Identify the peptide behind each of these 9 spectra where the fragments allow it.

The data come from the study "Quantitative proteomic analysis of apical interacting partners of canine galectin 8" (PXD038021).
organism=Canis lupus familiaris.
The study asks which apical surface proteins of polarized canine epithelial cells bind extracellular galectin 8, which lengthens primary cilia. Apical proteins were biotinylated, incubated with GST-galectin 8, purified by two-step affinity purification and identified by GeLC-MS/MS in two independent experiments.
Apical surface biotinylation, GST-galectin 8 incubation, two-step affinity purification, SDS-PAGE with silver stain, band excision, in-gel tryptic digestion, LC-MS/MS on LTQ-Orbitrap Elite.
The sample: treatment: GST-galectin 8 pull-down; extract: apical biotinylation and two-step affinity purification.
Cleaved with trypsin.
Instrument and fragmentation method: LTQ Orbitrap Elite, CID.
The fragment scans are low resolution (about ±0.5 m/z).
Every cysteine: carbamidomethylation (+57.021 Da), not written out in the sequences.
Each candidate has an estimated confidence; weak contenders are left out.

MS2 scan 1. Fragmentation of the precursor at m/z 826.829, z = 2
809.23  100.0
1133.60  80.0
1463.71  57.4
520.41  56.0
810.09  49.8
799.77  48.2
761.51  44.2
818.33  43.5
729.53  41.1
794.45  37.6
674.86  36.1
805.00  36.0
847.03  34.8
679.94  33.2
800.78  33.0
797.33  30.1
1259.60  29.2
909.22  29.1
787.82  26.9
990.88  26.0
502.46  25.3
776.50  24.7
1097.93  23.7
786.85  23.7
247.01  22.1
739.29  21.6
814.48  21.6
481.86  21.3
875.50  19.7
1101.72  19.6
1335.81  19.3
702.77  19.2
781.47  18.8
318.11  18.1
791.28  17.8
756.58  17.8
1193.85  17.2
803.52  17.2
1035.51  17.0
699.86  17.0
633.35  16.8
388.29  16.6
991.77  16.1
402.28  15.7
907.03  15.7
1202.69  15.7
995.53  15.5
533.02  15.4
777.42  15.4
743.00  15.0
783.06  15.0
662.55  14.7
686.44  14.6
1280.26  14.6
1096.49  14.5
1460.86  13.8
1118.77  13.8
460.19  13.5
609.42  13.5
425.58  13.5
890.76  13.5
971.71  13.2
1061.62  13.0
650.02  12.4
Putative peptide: no reliable match

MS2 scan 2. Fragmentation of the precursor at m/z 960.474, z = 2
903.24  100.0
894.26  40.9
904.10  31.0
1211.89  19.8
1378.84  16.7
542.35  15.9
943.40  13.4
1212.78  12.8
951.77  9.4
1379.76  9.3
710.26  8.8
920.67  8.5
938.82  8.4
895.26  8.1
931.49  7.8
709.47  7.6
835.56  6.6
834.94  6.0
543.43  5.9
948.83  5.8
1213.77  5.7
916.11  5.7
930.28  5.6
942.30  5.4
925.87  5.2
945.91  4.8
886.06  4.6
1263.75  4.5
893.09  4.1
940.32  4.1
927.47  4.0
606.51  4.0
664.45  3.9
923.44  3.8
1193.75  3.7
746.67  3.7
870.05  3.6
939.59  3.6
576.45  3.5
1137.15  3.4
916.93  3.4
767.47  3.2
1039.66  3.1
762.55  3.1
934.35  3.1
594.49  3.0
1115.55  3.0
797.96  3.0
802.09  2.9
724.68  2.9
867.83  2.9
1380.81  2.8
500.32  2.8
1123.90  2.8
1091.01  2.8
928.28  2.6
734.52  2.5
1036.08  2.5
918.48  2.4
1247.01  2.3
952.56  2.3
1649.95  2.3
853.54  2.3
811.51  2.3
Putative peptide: DHPLMDGSVTPIDNRPR (0.99)
Fragment ions: y4 (542.35) | y4 iso1 (543.43) | b5-H2O (576.45) | b5 (594.49) | y11^2 (606.51) | b6 (709.47) | b8-H2O (835.56) | b8 (853.54) | y7 (867.83) | y16-H2O^2 (894.26) | y16^2 (903.24) | prec-H2O^2 (951.77) | y11-H2O (1193.75) | y11 (1211.89) | y11 iso1 (1212.78) | b12 (1263.75) | b13 (1378.84) | b13 iso1 (1379.76) | y15-H2O (1649.95)

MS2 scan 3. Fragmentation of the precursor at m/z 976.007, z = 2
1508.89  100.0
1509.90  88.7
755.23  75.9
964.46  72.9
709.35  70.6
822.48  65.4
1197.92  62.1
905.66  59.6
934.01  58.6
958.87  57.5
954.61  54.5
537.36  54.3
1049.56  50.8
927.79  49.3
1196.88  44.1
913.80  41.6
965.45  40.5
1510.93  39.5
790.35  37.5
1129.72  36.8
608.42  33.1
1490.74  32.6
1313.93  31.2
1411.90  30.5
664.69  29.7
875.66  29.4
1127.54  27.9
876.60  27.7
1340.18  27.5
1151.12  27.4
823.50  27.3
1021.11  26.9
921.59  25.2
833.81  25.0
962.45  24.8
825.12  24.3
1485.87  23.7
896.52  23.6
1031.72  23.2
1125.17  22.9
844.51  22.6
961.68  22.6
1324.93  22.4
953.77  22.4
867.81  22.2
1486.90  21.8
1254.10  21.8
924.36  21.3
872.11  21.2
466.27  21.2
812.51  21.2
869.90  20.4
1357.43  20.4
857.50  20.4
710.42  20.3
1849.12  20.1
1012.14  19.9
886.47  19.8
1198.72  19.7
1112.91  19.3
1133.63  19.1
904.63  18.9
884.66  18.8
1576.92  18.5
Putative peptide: LSGANPSGAFQVLTAAYQR (0.99)
Fragment ions: y3 (466.27) | y4 (537.36) | y5 (608.42) | y6 (709.35) | y6 iso1 (710.42) | y14^2 or b9 (755.23) | y7 (822.48) | y7 iso1 (823.50) | b10-H2O (884.66) | y8-NH3 (904.63) | y8 (921.59) | y9-H2O (1031.72) | y9 (1049.56) | b12 (1129.72) | y10 (1196.88) | y12 (1324.93) | y13 (1411.90) | b16 (1485.87) | b16 iso1 (1486.90) | y14 (1508.89) | y14 iso1 (1509.90)

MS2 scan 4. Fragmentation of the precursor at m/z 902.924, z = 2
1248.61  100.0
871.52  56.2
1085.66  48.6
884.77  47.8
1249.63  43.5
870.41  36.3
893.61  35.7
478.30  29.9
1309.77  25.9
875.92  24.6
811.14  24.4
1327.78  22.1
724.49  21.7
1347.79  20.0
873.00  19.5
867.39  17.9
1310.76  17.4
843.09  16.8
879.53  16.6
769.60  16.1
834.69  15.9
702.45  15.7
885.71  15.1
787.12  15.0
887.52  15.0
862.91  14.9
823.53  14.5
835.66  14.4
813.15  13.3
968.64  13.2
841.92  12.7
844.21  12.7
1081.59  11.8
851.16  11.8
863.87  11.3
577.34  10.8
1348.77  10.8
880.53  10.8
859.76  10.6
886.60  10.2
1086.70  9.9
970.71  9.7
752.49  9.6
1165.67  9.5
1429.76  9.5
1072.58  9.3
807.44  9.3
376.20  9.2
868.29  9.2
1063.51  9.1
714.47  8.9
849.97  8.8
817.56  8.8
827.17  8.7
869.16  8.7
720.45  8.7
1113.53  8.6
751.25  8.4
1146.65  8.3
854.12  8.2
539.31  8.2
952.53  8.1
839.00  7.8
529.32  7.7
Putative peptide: ALDGTVYDVM[Oxidation]FVSTDR (0.99)
Fragment ions: y4 (478.30) | a6 (529.32) | b6-H2O (539.31) | y5 (577.34) | b7-H2O (702.45) | b7 (720.45) | y6 (724.49) | y14^2 (811.14) | b8-H2O (817.56) | y7 (871.52) | prec-H2O^2 (893.61) | y8-H2O (952.53) | y8 (970.71) | b10-H2O (1063.51) | b10 (1081.59) | y9 (1085.66) | y9 iso1 (1086.70) | y10 (1248.61) | y10 iso1 (1249.63) | b12-H2O (1309.77) | b12-H2O iso1 (1310.76) | b12 (1327.78) | y11 (1347.79) | y11 iso1 (1348.77)

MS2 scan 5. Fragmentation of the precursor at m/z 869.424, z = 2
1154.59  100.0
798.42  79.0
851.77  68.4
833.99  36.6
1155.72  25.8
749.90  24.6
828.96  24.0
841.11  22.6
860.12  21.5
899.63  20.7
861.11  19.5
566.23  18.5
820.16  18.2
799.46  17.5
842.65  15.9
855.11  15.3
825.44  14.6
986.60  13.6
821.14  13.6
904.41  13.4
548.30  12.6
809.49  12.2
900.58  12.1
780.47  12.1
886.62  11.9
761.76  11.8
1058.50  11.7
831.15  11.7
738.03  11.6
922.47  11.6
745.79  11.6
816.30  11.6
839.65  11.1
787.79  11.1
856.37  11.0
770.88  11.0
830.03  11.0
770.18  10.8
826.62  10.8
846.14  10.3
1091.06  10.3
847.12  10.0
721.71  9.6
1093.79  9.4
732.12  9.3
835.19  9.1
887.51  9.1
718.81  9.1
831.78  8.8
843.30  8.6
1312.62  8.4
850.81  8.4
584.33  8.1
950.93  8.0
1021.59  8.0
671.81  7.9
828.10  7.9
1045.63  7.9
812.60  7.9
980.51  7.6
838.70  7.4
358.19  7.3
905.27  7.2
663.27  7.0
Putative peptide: [Gln->pyro-Glu]-QKGEGTPASTPGPTEAAR (0.90)
Fragment ions: b6-H2O (566.23) | b6 (584.33) | b7-H2O (663.27) | y16^2 (749.90) | y8-H2O (780.47) | y8 (798.42) | y8 iso1 (799.46) | y9 (899.63) | y9 iso1 (900.58) | b10-H2O (922.47) | y10 (986.60) | y12 (1154.59) | y12 iso1 (1155.72) | y14 (1312.62)

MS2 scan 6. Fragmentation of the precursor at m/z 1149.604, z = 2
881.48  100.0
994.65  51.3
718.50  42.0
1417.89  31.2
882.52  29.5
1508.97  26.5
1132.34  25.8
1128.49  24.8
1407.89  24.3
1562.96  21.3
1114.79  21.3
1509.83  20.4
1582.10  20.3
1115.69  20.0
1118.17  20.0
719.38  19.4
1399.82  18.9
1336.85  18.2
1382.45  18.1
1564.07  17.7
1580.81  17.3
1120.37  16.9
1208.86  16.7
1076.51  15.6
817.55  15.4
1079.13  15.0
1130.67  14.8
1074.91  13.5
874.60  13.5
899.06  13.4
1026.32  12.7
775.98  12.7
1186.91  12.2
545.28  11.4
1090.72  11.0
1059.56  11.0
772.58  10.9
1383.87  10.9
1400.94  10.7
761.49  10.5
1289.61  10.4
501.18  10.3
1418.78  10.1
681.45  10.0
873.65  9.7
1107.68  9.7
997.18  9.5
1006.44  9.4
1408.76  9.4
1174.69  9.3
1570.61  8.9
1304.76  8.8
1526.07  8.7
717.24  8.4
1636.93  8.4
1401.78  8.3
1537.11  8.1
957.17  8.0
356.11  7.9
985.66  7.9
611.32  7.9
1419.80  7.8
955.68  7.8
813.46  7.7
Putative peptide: FVSGSLAGATAQTIIYPM[Oxidation]EVVK (0.99)
Fragment ions: y6 (718.50) | y6 iso1 (719.38) | b9-H2O (772.58) | b10-H2O (873.65) | y7 (881.48) | y7 iso1 (882.52) | y8 (994.65) | b12 (1090.72) | y9 (1107.68) | b13-NH3 (1174.69) | y10 (1208.86) | b14 (1304.76) | y11 (1336.85) | b15-H2O (1399.82) | b15-H2O iso1 (1400.94) | y12 (1407.89) | y12 iso1 (1408.76) | b15 (1417.89) | b15 iso1 (1418.78) | y13 (1508.97) | y13 iso1 (1509.83) | b16-H2O or y14-NH3 (1562.96) | b16 (1580.81) | y15 (1636.93)

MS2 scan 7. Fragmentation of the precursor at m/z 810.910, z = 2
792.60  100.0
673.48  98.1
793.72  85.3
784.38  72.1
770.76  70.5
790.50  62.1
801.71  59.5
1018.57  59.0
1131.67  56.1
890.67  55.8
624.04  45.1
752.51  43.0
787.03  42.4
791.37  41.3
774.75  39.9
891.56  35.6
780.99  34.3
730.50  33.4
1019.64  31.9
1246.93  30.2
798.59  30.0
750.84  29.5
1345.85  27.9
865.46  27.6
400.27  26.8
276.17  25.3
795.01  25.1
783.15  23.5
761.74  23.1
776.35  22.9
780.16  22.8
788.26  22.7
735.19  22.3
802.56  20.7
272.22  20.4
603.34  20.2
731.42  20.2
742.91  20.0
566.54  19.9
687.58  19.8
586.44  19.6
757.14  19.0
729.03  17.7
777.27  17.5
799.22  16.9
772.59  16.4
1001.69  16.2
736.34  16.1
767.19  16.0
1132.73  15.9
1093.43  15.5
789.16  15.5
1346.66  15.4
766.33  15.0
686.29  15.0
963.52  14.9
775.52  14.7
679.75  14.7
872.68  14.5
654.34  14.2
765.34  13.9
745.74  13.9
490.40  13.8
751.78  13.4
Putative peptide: FQVDLQCGSSVKPR (0.99)
Fragment ions: y2 (272.22) | b2 (276.17) | y3 (400.27) | b4 (490.40) | y10^2 (566.54) | y5 or b5-NH3 (586.44) | b5 (603.34) | y11^2 (624.04) | y6 (673.48) | y7 (730.50) | prec-H2O^2 (801.71) | y8 (890.67) | y9 (1018.57) | y9 iso1 (1019.64) | y10 (1131.67) | y10 iso1 (1132.73) | y11 (1246.93) | y12 (1345.85) | y12 iso1 (1346.66)

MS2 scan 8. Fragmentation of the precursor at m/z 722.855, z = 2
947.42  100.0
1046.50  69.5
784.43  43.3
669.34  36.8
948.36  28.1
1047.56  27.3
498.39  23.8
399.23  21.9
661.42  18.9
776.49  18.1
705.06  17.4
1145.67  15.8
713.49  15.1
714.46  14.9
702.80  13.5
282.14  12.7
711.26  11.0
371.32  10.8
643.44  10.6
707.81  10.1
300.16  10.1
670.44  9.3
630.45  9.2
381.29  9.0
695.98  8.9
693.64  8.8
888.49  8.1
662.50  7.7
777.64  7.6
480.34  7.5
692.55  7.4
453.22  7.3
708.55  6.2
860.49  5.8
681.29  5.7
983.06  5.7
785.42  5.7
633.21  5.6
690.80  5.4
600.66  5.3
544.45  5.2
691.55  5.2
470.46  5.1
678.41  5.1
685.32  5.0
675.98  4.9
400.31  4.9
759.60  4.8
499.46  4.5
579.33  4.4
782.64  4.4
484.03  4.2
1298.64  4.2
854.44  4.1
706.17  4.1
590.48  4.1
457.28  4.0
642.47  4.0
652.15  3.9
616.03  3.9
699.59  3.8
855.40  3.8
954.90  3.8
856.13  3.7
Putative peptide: VSLVVYDPDYM[Oxidation]K (0.99)
Fragment ions: b3-H2O (282.14) | b3 (300.16) | a4 (371.32) | b4-H2O (381.29) | b4 (399.23) | b4 iso1 (400.31) | y3 (457.28) | a5 (470.46) | b5-H2O (480.34) | b5 (498.39) | b5 iso1 (499.46) | b6-H2O (643.44) | b6 (661.42) | b6 iso1 (662.50) | y5 (669.34) | y5 iso1 (670.44) | b7 (776.49) | b7 iso1 (777.64) | y6 (784.43) | y6 iso1 (785.42) | y7 (947.42) | y7 iso1 (948.36) | y8 (1046.50) | y8 iso1 (1047.56) | y9 (1145.67) | b11 (1298.64)

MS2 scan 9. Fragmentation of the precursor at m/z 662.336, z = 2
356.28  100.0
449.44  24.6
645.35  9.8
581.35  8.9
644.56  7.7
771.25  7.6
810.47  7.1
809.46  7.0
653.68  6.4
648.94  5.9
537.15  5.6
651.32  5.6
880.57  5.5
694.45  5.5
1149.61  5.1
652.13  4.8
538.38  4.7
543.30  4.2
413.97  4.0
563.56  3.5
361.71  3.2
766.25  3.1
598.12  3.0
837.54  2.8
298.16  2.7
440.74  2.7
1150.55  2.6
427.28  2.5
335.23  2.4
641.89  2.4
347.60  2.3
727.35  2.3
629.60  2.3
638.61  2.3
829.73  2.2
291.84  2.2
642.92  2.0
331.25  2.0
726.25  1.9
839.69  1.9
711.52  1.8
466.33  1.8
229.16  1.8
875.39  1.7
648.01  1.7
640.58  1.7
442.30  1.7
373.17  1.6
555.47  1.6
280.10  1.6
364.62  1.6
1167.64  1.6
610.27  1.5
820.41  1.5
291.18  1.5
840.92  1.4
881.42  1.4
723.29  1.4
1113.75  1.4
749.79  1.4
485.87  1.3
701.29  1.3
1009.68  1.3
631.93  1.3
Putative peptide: unknown